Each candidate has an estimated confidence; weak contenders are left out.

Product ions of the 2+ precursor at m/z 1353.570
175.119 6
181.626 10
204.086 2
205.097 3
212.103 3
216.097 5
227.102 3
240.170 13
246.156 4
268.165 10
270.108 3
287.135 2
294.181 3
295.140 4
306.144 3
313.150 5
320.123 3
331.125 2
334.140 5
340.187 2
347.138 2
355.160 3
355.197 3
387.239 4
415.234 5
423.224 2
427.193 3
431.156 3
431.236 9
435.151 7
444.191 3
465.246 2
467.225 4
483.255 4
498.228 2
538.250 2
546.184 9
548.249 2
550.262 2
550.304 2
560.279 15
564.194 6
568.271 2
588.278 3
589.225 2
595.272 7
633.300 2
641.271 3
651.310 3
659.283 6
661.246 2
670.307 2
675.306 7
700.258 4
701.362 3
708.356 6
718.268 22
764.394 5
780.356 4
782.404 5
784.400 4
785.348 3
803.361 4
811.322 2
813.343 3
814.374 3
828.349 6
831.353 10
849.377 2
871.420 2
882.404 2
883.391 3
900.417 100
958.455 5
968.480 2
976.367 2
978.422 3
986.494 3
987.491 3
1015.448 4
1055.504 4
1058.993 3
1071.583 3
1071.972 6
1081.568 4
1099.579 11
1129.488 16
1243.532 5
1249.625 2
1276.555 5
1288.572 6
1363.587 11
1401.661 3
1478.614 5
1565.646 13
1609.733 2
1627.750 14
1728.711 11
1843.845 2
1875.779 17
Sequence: [+42.0106]-SGFDDPGIFYSDSFGGDPGADEGQAR
Match confidence: 99%
Competing matches: none
Modified residues: acetylation on the N-terminus
Molecular formula: C117H160N30O45
Explained intensity: 59%
Bond coverage: 19 of 25
Observed mass: 2705.125 Da
Order not shown by the fragments: S1-F3, G19-A20, G23-Q24
Peak labels:
  175.119 y1
  246.156 y2
  431.236 y4
  560.279 y5
  675.306 y6
  803.361 y8
  900.417 y9
  1015.448 y10
  1129.488 y12
  1276.555 y13
  1363.587 y14
  1478.614 y15
  1565.646 y16
  1728.711 y17
  1875.779 y18
  1071.972 y21^2
  334.140 b3
  564.194 b5
  661.246 b6
  718.268 b7
  831.353 b8
  978.422 b9
  785.348 y8-18
  882.404 y9-18
  883.391 y9-17
  431.156 b4-18
  546.184 b5-18
  700.258 b7-18
  813.343 b8-18
  306.144 a3
  205.097 int GF
  268.165 int PGI
  270.108 int DPG
  320.123 int GFD
  415.234 int PGIF
  435.151 int GFDD

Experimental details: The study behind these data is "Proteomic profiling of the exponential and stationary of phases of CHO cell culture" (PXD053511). The origin of the sample is Cricetulus griseus. The protease used was trypsin. Measured on Orbitrap Eclipse (HCD).